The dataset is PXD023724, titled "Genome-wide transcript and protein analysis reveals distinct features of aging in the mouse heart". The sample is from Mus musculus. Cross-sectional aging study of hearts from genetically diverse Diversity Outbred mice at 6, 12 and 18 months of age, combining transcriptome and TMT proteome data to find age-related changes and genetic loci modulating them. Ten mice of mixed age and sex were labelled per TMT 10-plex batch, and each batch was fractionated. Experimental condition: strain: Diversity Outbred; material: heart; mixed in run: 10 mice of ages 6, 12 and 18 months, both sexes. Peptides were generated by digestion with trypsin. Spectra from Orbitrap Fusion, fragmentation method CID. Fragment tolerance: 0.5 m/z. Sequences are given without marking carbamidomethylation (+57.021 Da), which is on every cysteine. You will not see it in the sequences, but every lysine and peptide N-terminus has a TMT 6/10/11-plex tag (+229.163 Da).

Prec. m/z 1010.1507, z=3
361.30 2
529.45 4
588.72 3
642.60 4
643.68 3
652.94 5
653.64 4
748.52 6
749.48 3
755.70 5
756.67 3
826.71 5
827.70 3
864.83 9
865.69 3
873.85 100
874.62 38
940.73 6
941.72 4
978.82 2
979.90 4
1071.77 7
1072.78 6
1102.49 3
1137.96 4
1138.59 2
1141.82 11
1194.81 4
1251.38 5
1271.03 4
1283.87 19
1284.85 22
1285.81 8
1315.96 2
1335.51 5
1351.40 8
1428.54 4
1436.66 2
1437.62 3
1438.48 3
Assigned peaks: 361.30 y3, 748.52 y6, 652.94 y11++, 873.85 y15++, 529.45 b3, 642.60 b4, 755.70 b5, 826.71 b6, 940.73 b7, 1071.77 b8, 1283.87 b10, 864.83 y15-H2O++, 749.48 y6 isotope, 756.67 b5 isotope, 827.70 b6 isotope, 941.72 b7 isotope
Hits:
1. VAELLANMPDPTQDEVRGDEEEGER (90%)
Formula: C122[13C]4H203N34[15N]O49S
Precursor error: +0.3 ppm
Cleavages seen: 10 of 24
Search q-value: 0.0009
Protein: Ryanodine receptor 2 (Ryr2, E9Q401)
Protein's organism: Mus musculus
Observed mass: 3027.430 Da
Order not shown by the fragments: V1-E3, P9-D10, P11-D14, E15-D19, G23-R25